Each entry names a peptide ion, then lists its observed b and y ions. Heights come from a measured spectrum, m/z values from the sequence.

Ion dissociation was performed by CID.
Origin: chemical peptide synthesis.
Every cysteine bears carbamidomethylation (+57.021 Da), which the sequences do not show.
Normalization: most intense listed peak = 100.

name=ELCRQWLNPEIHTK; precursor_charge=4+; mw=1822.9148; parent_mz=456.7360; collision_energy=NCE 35
m/z & I(rel) & Ion \\
129.078 & 1 & y3+++ \\
147.113 & 1 & y1+ \\
193.113 & 1 & y3++ \\
242.138 & 1 & y6+++ \\
243.134 & 2 & b2+ \\
248.160 & 1 & y2+ \\
249.655 & 2 & y4++ \\
280.136 & 2 & b4++ \\
280.152 & 2 & y7+++ \\
314.177 & 1 & y5++ \\
317.847 & 5 & y8+++ \\
344.166 & 1 & b5++ \\
362.703 & 20 & y6++ \\
379.873 & 5 & y9+++ \\
385.219 & 32 & y3+ \\
403.165 & 1 & b3+ \\
419.725 & 61 & y7++ \\
422.559 & 1 & y10+++ \\
437.205 & 2 & b6++ \\
474.593 & 50 & y11+++ \\
476.267 & 100 & y8++ \\
498.303 & 4 & y4+ \\
526.261 & 1 & b12+++ \\
550.769 & 1 & b8++ \\
559.266 & 2 & b4+ \\
565.631 & 1 & y13+++ \\
569.306 & 26 & y9++ \\
599.295 & 1 & b9++ \\
627.346 & 2 & y5+ \\
633.336 & 5 & y10++ \\
663.817 & 1 & b10++ \\
687.324 & 1 & b5+ \\
711.386 & 1 & y11++ \\
720.359 & 1 & b11++ \\
724.399 & 15 & y6+ \\
838.442 & 1 & y7+ \\
839.412 & 2 & b13++ \\
873.404 & 1 & b6+ \\
951.526 & 1 & y8+ \\
986.488 & 1 & b7+ \\
1100.531 & 1 & b8+ \\

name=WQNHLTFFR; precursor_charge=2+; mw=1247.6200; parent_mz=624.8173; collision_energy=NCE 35
m/z & I(rel) & Ion \\
175.119 & 1 & y1+ \\
315.145 & 14 & b2+ \\
322.187 & 7 & y2+ \\
340.169 & 1 & b5++ \\
342.197 & 1 & y5++ \\
410.727 & 8 & y6++ \\
429.188 & 5 & b3+ \\
464.227 & 1 & b7++ \\
467.748 & 23 & y7++ \\
469.256 & 19 & y3+ \\
531.778 & 13 & y8++ \\
537.761 & 13 & b8++ \\
566.247 & 13 & b4+ \\
570.303 & 54 & y4+ \\
679.331 & 24 & b5+ \\
683.388 & 41 & y5+ \\
780.379 & 11 & b6+ \\
820.446 & 39 & y6+ \\
927.447 & 5 & b7+ \\
934.489 & 100 & y7+ \\
1062.548 & 6 & y8+ \\
1074.516 & 10 & b8+ \\

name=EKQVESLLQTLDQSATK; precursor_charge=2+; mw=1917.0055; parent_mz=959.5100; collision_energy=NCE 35
m/z & I(rel) & Ion \\
319.198 & 4 & y3+ \\
386.203 & 11 & b3+ \\
406.230 & 14 & y4+ \\
432.227 & 1 & y8++ \\
464.261 & 1 & b8++ \\
485.272 & 11 & b4+ \\
496.256 & 1 & y9++ \\
528.290 & 1 & b9++ \\
534.288 & 45 & y5+ \\
552.798 & 2 & y10++ \\
609.340 & 1 & y11++ \\
614.314 & 13 & b5+ \\
635.356 & 1 & b11++ \\
649.315 & 50 & y6+ \\
692.870 & 2 & b12++ \\
701.346 & 3 & b6+ \\
717.378 & 3 & y13++ \\
756.899 & 1 & b13++ \\
762.399 & 38 & y7+ \\
766.912 & 2 & y14++ \\
800.415 & 1 & b14++ \\
814.430 & 23 & b7+ \\
830.941 & 4 & y15++ \\
863.447 & 96 & y8+ \\
886.457 & 9 & b16++ \\
927.515 & 77 & b8+ \\
991.505 & 60 & y9+ \\
1055.573 & 36 & b9+ \\
1104.589 & 100 & y10+ \\
1156.621 & 12 & b10+ \\
1217.674 & 33 & y11+ \\
1269.705 & 24 & b11+ \\
1304.706 & 97 & y12+ \\
1384.732 & 52 & b12+ \\
1433.748 & 59 & y13+ \\
1512.790 & 11 & b13+ \\
1532.817 & 33 & y14+ \\
1599.822 & 6 & b14+ \\
1660.875 & 15 & y15+ \\
1670.859 & 8 & b15+ \\
1771.907 & 3 & b16+ \\
1788.970 & 1 & y16+ \\

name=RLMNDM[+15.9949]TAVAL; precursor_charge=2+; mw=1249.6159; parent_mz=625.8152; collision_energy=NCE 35
m/z & I(rel) & Ion \\
203.139 & 10 & y2+ \\
270.192 & 1 & b2+ \\
302.207 & 2 & y3+ \\
315.655 & 1 & b5++ \\
373.245 & 1 & y4+ \\
389.173 & 1 & b6++ \\
401.233 & 1 & b3+ \\
439.697 & 1 & b7++ \\
474.292 & 1 & y5+ \\
475.215 & 7 & b8++ \\
524.749 & 48 & b9++ \\
560.268 & 100 & b10++ \\
630.303 & 1 & b5+ \\
736.355 & 1 & y7+ \\
777.338 & 1 & b6+ \\
850.398 & 1 & y8+ \\
878.386 & 1 & b7+ \\
949.423 & 13 & b8+ \\
981.438 & 1 & y9+ \\
1048.491 & 35 & b9+ \\
1119.529 & 2 & b10+ \\

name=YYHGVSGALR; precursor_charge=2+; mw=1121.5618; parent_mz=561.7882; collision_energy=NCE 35
m/z & I(rel) & Ion \\
175.119 & 1 & y1+ \\
252.150 & 1 & y5++ \\
288.203 & 1 & y2+ \\
310.645 & 1 & b5++ \\
327.134 & 2 & b2+ \\
330.195 & 1 & y7++ \\
354.161 & 1 & b6++ \\
359.240 & 1 & y3+ \\
398.725 & 100 & y8++ \\
416.262 & 5 & y4+ \\
418.190 & 1 & b8++ \\
464.193 & 21 & b3+ \\
480.257 & 7 & y9++ \\
503.294 & 15 & y5+ \\
521.214 & 4 & b4+ \\
602.362 & 9 & y6+ \\
620.283 & 8 & b5+ \\
659.383 & 46 & y7+ \\
707.315 & 2 & b6+ \\
764.336 & 1 & b7+ \\
796.442 & 14 & y8+ \\
835.373 & 1 & b8+ \\
948.457 & 2 & b9+ \\
959.506 & 1 & y9+ \\

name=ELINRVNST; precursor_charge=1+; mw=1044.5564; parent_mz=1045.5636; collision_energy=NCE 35
m/z & I(rel) & Ion \\
356.218 & 1 & b3+ \\
420.209 & 1 & y4+ \\
470.261 & 1 & b4+ \\
626.362 & 1 & b5+ \\
690.353 & 24 & y6+ \\
803.437 & 8 & y7+ \\
839.473 & 1 & b7+ \\
916.521 & 4 & y8+ \\
926.505 & 100 & b8+ \\

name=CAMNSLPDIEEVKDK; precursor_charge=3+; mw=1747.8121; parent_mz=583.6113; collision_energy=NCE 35
m/z & I(rel) & Ion \\
232.075 & 11 & b2+ \\
245.155 & 1 & y4++ \\
262.140 & 3 & y2+ \\
309.676 & 1 & y5++ \\
363.116 & 10 & b3+ \\
374.198 & 1 & y6++ \\
390.235 & 1 & y3+ \\
430.740 & 12 & y7++ \\
477.158 & 5 & b4+ \\
488.253 & 1 & y8++ \\
489.303 & 6 & y4+ \\
536.780 & 56 & y9++ \\
564.190 & 10 & b5+ \\
593.322 & 6 & y10++ \\
618.346 & 7 & y5+ \\
636.838 & 19 & y11++ \\
677.275 & 6 & b6+ \\
693.859 & 40 & y12++ \\
747.388 & 10 & y6+ \\
759.379 & 100 & y13++ \\
774.327 & 3 & b7+ \\
794.898 & 10 & y14++ \\
801.861 & 3 & b14++ \\
860.472 & 4 & y7+ \\
889.354 & 4 & b8+ \\
975.499 & 2 & y8+ \\
1002.438 & 1 & b9+ \\
1072.552 & 18 & y9+ \\
1131.481 & 1 & b10+ \\
1185.636 & 1 & y10+ \\
1260.524 & 1 & b11+ \\
1359.592 & 1 & b12+ \\
1386.711 & 1 & y12+ \\

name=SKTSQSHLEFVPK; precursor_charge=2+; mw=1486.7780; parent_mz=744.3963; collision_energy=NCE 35
m/z & I(rel) & Ion \\
216.134 & 2 & b2+ \\
244.166 & 28 & y2+ \\
310.156 & 3 & b6++ \\
317.182 & 3 & b3+ \\
343.234 & 6 & y3+ \\
404.214 & 3 & b4+ \\
435.227 & 1 & b8++ \\
435.248 & 1 & y7++ \\
490.302 & 9 & y4+ \\
532.273 & 3 & b5+ \\
542.793 & 2 & y9++ \\
573.283 & 7 & b10++ \\
586.309 & 7 & y10++ \\
619.305 & 11 & b6+ \\
619.345 & 11 & y5+ \\
622.817 & 12 & b11++ \\
636.833 & 29 & y11++ \\
671.344 & 9 & b12++ \\
732.429 & 11 & y6+ \\
756.363 & 4 & b7+ \\
869.448 & 14 & b8+ \\
869.488 & 14 & y7+ \\
956.520 & 17 & y8+ \\
998.490 & 12 & b9+ \\
1084.579 & 7 & y9+ \\
1145.559 & 11 & b10+ \\
1171.611 & 10 & y10+ \\
1244.627 & 100 & b11+ \\
1272.658 & 12 & y11+ \\
1341.680 & 2 & b12+ \\
1400.753 & 1 & y12+ \\

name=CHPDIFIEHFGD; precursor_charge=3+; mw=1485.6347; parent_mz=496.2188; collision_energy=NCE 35
m/z & I(rel) & Ion \\
191.066 & 3 & y2+ \\
255.592 & 1 & b4++ \\
298.097 & 9 & b2+ \\
302.622 & 1 & y5++ \\
312.134 & 4 & b5++ \\
338.135 & 10 & y3+ \\
359.164 & 71 & y6++ \\
385.668 & 73 & b6++ \\
395.150 & 1 & b3+ \\
432.698 & 45 & y7++ \\
442.210 & 67 & b7++ \\
475.194 & 11 & y4+ \\
506.731 & 8 & b8++ \\
510.177 & 7 & b4+ \\
546.753 & 1 & y9++ \\
575.261 & 24 & b9++ \\
595.280 & 2 & y10++ \\
604.236 & 91 & y5+ \\
623.261 & 79 & b5+ \\
648.795 & 30 & b10++ \\
677.306 & 37 & b11++ \\
717.320 & 100 & y6+ \\
770.329 & 75 & b6+ \\
864.389 & 7 & y7+ \\
883.413 & 3 & b7+ \\
1012.456 & 1 & b8+ \\

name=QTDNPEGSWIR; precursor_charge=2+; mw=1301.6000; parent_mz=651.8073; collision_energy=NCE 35
m/z & I(rel) & Ion \\
230.114 & 6 & b2+ \\
288.203 & 10 & y2+ \\
345.140 & 2 & b3+ \\
422.719 & 12 & y7++ \\
459.183 & 8 & b4+ \\
474.282 & 26 & y3+ \\
479.741 & 1 & y8++ \\
537.254 & 2 & y9++ \\
556.236 & 1 & b5+ \\
561.314 & 12 & y4+ \\
587.778 & 6 & y10++ \\
618.336 & 40 & y5+ \\
685.279 & 3 & b6+ \\
742.300 & 2 & b7+ \\
747.378 & 9 & y6+ \\
829.332 & 1 & b8+ \\
844.431 & 100 & y7+ \\
958.474 & 8 & y8+ \\
1015.412 & 1 & b9+ \\
1073.501 & 11 & y9+ \\
1128.496 & 4 & b10+ \\
1174.549 & 5 & y10+ \\

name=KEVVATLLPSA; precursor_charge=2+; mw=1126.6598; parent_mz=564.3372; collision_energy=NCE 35
m/z & I(rel) & Ion \\
177.087 & 1 & y2+ \\
258.145 & 1 & b2+ \\
274.140 & 52 & y3+ \\
314.687 & 1 & b6++ \\
357.213 & 2 & b3+ \\
371.229 & 1 & b7++ \\
387.224 & 13 & y4+ \\
427.771 & 1 & b8++ \\
456.282 & 6 & b4+ \\
476.297 & 3 & b9++ \\
500.308 & 2 & y5+ \\
519.813 & 4 & b10++ \\
527.319 & 8 & b5+ \\
601.356 & 6 & y6+ \\
628.366 & 5 & b6+ \\
672.393 & 5 & y7+ \\
741.451 & 17 & b7+ \\
771.461 & 2 & y8+ \\
854.535 & 100 & b8+ \\
870.529 & 1 & y9+ \\
951.587 & 1 & b9+ \\
999.572 & 1 & y10+ \\
1038.619 & 1 & b10+ \\

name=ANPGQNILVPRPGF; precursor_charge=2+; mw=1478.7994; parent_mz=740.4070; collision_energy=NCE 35
m/z & I(rel) & Ion \\
223.108 & 1 & y2+ \\
283.140 & 1 & b3+ \\
320.160 & 2 & y3+ \\
340.162 & 1 & b4+ \\
393.237 & 1 & y7++ \\
468.220 & 1 & b5+ \\
476.262 & 1 & y4+ \\
570.830 & 1 & y10++ \\
573.314 & 88 & y5+ \\
580.830 & 1 & b11++ \\
582.263 & 1 & b6+ \\
599.341 & 1 & y11++ \\
629.357 & 1 & b12++ \\
647.867 & 100 & y12++ \\
657.867 & 1 & b13++ \\
672.383 & 28 & y6+ \\
695.347 & 7 & b7+ \\
704.888 & 1 & y13++ \\
785.467 & 15 & y7+ \\
808.431 & 14 & b8+ \\
898.551 & 3 & y8+ \\
907.500 & 54 & b9+ \\
1004.552 & 1 & b10+ \\
1012.594 & 4 & y9+ \\
1140.652 & 1 & y10+ \\
1160.653 & 4 & b11+ \\
1197.674 & 1 & y11+ \\
1294.727 & 2 & y12+ \\

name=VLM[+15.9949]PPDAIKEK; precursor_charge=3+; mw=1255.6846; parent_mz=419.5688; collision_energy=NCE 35
m/z & I(rel) & Ion \\
147.113 & 1 & y1+ \\
213.160 & 14 & b2+ \\
259.171 & 1 & y4++ \\
276.155 & 1 & y2+ \\
294.689 & 5 & y5++ \\
352.203 & 1 & y6++ \\
360.195 & 7 & b3+ \\
400.729 & 3 & y7++ \\
404.250 & 1 & y3+ \\
449.256 & 55 & y8++ \\
457.248 & 1 & b4+ \\
491.276 & 6 & b9++ \\
517.334 & 1 & y4+ \\
522.773 & 100 & y9++ \\
554.301 & 1 & b5+ \\
555.797 & 1 & b10++ \\
579.315 & 13 & y10++ \\
588.372 & 1 & y5+ \\
669.328 & 1 & b6+ \\
703.398 & 1 & y6+ \\
740.365 & 1 & b7+ \\
800.451 & 2 & y7+ \\
853.449 & 1 & b8+ \\
897.504 & 1 & y8+ \\
981.544 & 1 & b9+ \\